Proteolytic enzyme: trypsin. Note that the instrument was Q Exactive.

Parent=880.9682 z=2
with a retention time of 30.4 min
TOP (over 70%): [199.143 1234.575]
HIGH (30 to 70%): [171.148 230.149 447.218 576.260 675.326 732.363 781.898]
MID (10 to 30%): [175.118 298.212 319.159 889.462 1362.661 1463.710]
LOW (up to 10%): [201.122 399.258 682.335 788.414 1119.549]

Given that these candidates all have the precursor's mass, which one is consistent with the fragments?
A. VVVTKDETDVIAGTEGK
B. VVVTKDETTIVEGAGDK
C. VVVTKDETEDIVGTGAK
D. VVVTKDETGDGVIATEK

Answer B: VVVTKDETTIVEGAGDK. How many b and y ions match? 10 for A, 15 for B, 10 for C and 10 for D.

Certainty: 99%
Ion assignments:
171.148 a2
199.143 b2
201.122 internal-VT
230.149 internal-TK
298.212 b3
319.159 y3
399.258 b4
447.218 y5
576.260 y6
675.326 y7
732.363 y14++
781.898 y15++
788.414 y8
889.462 y9
1119.549 y11
1234.575 y12
1362.661 y13
1463.710 y14